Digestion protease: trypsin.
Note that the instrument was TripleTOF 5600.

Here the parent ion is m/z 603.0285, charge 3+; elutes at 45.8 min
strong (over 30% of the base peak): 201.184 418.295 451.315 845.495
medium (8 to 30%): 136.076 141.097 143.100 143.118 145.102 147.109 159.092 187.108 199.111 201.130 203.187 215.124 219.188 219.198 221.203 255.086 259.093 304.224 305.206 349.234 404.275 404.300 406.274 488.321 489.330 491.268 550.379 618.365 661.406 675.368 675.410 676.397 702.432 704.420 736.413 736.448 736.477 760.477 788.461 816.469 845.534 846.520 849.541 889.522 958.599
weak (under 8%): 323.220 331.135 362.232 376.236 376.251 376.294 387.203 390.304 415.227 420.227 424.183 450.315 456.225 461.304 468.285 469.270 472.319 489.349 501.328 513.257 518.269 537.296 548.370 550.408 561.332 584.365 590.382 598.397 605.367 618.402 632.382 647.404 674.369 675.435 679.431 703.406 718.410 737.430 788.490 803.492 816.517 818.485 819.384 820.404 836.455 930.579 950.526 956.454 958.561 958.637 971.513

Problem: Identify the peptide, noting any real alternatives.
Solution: (itraq8)-LAEGLGILGEVK(itraq8)
ID confidence: 0.99

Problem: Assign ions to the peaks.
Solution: 451.32 [y(1)] | 550.38 [y(2)] | 679.43 [y(3)] | 736.45 [y(4)] | 849.54 [y(5)] | 418.30 [b(1)] | 489.33 [b(2)] | 618.37 [b(3)] | 675.41 [b(4)] | 788.49 [b(5)] | 845.50 [b(6)] | 958.60 [b(7)] | 661.41 [y(3)-H2O] | 501.33 [y(7)-H2O^2] | 390.30 [a(1)] | 590.38 [a(3)] | 647.40 [a(4)]

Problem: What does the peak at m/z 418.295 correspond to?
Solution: Peak m/z 418.295 -> b(1): the first residue (L), charge 1+.